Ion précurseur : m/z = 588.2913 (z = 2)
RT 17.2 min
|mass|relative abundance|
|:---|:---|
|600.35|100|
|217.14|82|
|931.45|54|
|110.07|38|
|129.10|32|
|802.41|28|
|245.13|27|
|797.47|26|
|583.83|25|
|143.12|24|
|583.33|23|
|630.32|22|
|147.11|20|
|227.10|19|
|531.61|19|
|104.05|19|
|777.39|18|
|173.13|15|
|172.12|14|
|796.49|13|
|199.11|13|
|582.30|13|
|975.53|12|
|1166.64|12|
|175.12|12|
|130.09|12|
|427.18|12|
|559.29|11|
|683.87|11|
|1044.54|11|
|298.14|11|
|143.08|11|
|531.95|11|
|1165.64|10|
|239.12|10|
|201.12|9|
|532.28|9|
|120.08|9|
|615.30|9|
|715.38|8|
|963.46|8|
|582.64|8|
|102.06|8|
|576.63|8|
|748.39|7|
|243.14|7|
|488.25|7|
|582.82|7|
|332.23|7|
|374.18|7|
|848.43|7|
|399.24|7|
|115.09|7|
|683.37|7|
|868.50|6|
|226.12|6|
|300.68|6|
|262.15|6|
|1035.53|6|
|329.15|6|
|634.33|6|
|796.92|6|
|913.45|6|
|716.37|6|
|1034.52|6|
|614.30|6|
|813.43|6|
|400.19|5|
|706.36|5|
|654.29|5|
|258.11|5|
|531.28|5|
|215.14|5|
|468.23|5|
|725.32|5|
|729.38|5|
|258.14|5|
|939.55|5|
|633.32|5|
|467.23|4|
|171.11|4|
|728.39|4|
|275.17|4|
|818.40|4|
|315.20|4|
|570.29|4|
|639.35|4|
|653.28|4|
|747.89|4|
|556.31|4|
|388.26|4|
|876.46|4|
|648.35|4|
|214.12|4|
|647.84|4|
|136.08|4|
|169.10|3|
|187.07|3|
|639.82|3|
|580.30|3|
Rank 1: MLESDPQISR
Certainty: 99%
Mods: none
Precursor error: +2.4 ppm
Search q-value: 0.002
Protein: Disulfide reductase (C3Y92_00565, A0A4P6HJ47)
Location: 569-578
Specificity: one end was not made by the enzyme
Residues the ladder does not order: P6-I8
Fragment assignments: 600.35 y5, 217.14 a2, 931.45 y8, 802.41 y7, 245.13 b2, 583.33 y5-NH3, 104.05 imm(M), 175.12 y1, 1044.54 y9, 715.38 y6, 102.06 imm(E), 374.18 b3, 300.68 y5++, 262.15 y2, 913.45 y8-H2O

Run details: Sample conditions: material: cells; genotype: wild type; treatment: electron donor: methanol; dose: 20 mM; medium: sulfate basal medium with cobalt and vitamin B12; time: mid-exponential phase. Enzyme used for proteolysis: trypsin. Fragmentation was carried out by HCD, with Orbitrap Exploris 480 as the instrument.